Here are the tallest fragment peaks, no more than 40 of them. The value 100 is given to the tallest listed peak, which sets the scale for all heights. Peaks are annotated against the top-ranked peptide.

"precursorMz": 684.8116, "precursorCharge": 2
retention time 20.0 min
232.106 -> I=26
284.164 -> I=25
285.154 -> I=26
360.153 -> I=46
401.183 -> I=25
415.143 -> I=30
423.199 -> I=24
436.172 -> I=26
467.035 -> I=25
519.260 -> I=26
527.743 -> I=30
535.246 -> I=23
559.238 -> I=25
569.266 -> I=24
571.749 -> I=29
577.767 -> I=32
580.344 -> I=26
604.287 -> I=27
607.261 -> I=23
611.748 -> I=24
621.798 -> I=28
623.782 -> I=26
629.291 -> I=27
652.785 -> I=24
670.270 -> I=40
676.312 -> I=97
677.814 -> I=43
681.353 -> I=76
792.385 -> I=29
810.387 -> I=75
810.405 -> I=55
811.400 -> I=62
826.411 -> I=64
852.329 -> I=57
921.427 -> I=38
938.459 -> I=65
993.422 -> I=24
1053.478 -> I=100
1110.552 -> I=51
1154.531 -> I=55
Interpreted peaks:
* 1053.478 = y9
* 676.312 = precursor-NH3++
* 681.353 = y6
* 938.459 = y8
* 1154.531 = y10
* 810.405 = y7
* 670.270 = b6-H2O
* 921.427 = y8-NH3
* 577.767 = y10++
* 792.385 = y7-H2O
* 285.154 = internal ANV
* 559.238 = b5
* 569.266 = y10-NH3++
Best candidate: DVTDQESYANVK (very likely, 90%)
Modifications: none; Formula: C57H89N15O24; Explained intensity: 42%; Cleavages seen: 5 of 11; Order not fixed by the main ion series: D1-V2, S7-K12

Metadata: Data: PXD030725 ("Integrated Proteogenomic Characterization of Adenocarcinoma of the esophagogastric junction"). organism=Homo sapiens. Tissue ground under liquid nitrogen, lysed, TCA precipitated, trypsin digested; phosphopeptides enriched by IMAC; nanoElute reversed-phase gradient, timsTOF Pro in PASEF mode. The sample: material: esophagogastric junction tissue. The digest was prepared with trypsin.